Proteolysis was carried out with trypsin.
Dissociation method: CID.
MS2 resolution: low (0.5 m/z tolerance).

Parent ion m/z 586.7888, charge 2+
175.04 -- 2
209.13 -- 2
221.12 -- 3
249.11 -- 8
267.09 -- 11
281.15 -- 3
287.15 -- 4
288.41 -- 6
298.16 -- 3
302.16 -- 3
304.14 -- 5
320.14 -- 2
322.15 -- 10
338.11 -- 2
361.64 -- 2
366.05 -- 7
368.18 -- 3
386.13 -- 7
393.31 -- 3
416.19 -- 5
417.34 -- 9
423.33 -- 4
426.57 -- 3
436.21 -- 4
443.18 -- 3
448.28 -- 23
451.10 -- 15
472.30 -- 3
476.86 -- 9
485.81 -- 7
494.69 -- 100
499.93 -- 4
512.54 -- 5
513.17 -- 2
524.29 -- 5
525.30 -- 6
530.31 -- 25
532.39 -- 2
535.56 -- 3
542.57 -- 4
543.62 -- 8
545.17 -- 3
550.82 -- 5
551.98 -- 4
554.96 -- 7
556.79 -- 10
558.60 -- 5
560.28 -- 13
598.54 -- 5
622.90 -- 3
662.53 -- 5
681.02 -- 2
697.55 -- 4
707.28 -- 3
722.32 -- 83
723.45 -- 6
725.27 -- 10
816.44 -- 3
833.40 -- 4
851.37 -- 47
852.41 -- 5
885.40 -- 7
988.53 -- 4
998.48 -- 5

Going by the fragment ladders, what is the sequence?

The precursor ion at m/z 586.7888 carries charge 2+, so its neutral mass is 1171.563 Da.

y series, C-terminal residue first, counted from water plus a proton (19.018):
y1 175.04: +156.02 = R
y3 448.28: +273.24 = a mass that would fit C(+57.02) + L/I, or S + W
y5 722.32: +274.04 = a mass that would fit C(+57.02) + N, or H + H
y6 851.37: +129.05 = E
y7 988.53: +137.16 = H
From the last y ion up to MH+: 184.04 = a mass that would fit A + L/I, or P + S

Beginning at a proton (1.007), read the b ions from the N-terminus:
b? 322.15: +321.14 = a gap that this step does not resolve
b? 451.10: +128.95 = E
b? 725.27: +274.17 = a mass that would fit C(+57.02) + N, or H + H
b? 885.40: +160.13 = C(+57.02)
b? 998.48: +113.08 = L/I
From the final b ion to the whole peptide (MH+ minus water): 156.08 = R

Combined: <gap 184.04>HE<gap 274.17>C(+57.02)LR. These steps give only the mass of each gap. Leu and Ile weigh the same, so both are written L.

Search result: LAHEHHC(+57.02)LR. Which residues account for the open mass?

184.04 Da is LA, whose residues add up to 184.121.
274.17 Da is HH, whose residues add up to 274.118.
Total: 1171.567 Da calculated, 1171.563 Da from the precursor.

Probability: 99%
Labelled peaks: y1 175.04 | b3-H2O 304.14 | b3 322.15 | y6-H2O^2+ 417.34 | y3 448.28 | b4 451.10 | y7^2+ 494.69 | y8^2+ 530.31 | a5 560.28 | b6-H2O 707.28 | y5 722.32 | y5 M+1 723.45 | b6 725.27 | y6-H2O 833.40 | y6 851.37 | y6 M+1 852.41 | b7 885.40 | y7 988.53 | b8 998.48